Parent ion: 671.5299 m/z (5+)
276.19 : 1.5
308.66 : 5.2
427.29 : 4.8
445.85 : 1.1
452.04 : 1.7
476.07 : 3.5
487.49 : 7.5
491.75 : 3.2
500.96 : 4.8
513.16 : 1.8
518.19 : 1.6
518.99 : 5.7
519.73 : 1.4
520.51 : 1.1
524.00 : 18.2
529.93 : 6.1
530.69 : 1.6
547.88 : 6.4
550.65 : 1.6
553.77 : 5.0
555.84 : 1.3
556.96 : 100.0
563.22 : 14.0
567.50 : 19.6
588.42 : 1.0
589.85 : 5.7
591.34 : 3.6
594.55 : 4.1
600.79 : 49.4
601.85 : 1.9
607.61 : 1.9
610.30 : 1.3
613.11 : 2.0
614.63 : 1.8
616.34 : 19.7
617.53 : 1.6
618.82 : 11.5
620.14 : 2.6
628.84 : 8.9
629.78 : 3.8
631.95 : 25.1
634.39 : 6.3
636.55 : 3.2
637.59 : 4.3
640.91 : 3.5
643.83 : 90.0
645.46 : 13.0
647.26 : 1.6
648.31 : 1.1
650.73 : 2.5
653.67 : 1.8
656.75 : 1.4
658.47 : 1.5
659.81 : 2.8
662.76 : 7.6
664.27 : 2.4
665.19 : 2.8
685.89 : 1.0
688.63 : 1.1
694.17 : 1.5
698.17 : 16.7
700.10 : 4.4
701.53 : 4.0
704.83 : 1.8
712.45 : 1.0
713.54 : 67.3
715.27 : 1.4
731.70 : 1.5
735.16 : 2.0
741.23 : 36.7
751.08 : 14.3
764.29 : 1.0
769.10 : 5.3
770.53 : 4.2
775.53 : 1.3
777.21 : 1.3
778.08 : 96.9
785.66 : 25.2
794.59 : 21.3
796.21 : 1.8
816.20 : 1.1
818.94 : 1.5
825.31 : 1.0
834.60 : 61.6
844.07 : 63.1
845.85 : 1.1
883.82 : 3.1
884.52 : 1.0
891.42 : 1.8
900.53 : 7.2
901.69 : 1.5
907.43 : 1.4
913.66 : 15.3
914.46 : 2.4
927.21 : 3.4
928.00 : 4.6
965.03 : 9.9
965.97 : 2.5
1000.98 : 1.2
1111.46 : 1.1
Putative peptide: (+229.16)-RDHC(+57.02)QWGSPFSVIEYEC(+57.02)K(+229.16)PNETR
Probability correct: 0.99
Mods: a TMT 6/10/11-plex tag on the N-terminus, carbamidomethylation on C4, carbamidomethylation on C17 and a TMT 6/10/11-plex tag on K18
Chemical formula: C140[13C]8H223N39[15N]2O44S2
Theoretical neutral mass: 3352.6123 Da
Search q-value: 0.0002
From protein: CB1 cannabinoid receptor-interacting protein 1 (Cnrip1, Q5M8N0)
Organism: Mus musculus
Neutral mass: 3352.613 Da
Assignments: 616.34 = y5, 567.50 = y7++, 631.95 = y8++, 713.54 = y9++, 778.08 = y10++, 834.60 = y11++, 618.82 = y13+++, 628.84 = b8++, 751.08 = b10++, 844.07 = b12++, 563.22 = b12+++, 600.79 = b13+++, 965.03 = b14++, 643.83 = b14+++, 698.17 = b15+++, 741.23 = b16+++, 913.66 = b18+++, 785.66 = b11-H2O++, 556.96 = b6++ or y11+++, 794.59 = b11++ or b17+++, 617.53 = y5 M+1

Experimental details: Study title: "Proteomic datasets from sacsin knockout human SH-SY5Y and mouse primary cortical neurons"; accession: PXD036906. Sample source (organism): Mus musculus. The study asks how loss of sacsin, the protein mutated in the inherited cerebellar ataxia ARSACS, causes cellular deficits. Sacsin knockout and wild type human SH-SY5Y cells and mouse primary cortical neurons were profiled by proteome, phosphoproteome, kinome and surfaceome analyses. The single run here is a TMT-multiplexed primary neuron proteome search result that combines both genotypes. Enzymatic digestion was performed using trypsin. Peptides were fragmented with CID. Low-resolution MS/MS; allow 0.5 m/z on fragment masses.